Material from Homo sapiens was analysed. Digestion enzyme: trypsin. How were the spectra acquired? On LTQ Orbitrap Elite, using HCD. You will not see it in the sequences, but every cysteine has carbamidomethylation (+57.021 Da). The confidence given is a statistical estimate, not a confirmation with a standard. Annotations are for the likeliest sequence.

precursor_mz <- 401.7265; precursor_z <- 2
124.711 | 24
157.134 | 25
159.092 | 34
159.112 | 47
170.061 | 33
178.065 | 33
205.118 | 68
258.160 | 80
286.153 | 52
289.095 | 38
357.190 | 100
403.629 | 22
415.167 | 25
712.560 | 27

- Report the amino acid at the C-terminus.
  Valine, written V.

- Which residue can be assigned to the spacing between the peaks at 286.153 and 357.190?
  The interval measures 71.037 and matches alanine (A), residue mass 71.037.

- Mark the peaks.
  imm. W = 159.092 | y2 = 205.118 | a2 = 258.160 | b2 = 286.153 | b3 = 357.190

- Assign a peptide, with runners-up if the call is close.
  WVAIQSV [85%]

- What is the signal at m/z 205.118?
  m/z 205.118 is due to y2, that is, the last 2 residues (SV), charge 1+.

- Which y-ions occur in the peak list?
  y2.

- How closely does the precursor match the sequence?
  Computed m/z 401.7265, giving -0.1 ppm error.